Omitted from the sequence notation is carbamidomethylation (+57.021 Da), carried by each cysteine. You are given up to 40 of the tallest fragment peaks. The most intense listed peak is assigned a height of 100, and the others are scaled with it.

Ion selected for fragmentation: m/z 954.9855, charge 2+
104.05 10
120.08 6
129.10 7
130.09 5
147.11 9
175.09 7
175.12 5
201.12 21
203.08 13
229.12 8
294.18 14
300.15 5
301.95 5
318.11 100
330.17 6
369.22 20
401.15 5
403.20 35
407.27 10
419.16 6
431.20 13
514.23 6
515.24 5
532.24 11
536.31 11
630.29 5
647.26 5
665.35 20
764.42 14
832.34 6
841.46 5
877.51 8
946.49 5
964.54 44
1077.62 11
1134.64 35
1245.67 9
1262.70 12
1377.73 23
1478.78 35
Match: MADITDQGISLVEELFK - 99%
Mods: none; Formula: C84H137N19O29S; Share of listed intensity explained: 87%; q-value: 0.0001; Precursor neutral mass: 1907.956 Da
Fragment ions:
* 147.11 = y1 +K
* 294.18 = y2 +F
* 407.27 = y3 +L
* 536.31 = y4 +E
* 665.35 = y5 +E
* 764.42 = y6 +V
* 877.51 = y7 +L
* 964.54 = y8 +S
* 1077.62 = y9 +I
* 1134.64 = y10 +G
* 1262.70 = y11 +Q
* 1377.73 = y12 +D
* 1478.78 = y13 +T
* 203.08 = b2 +MA
* 318.11 = b3 +D
* 431.20 = b4 +I
* 532.24 = b5 +T
* 129.10 = y1-H2O
* 130.09 = y1-NH3
* 1245.67 = y11-NH3
* 514.23 = b5-H2O
* 175.09 = a2
* 403.20 = a4
* 201.12 = IS internal
* 229.12 = DI internal
* 300.15 = ADI internal
* 330.17 = DIT internal
* 104.05 = imm. M
* 120.08 = imm. F

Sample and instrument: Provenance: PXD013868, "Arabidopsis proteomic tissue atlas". Origin (species): Arabidopsis thaliana. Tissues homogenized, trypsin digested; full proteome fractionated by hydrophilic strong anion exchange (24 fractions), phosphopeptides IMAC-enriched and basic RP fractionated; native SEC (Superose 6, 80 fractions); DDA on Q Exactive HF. Experimental condition: strain: Columbia-0; genotype: wild type. Peptides were produced with trypsin as the protease. Instrument: Q Exactive HF; fragmentation: HCD.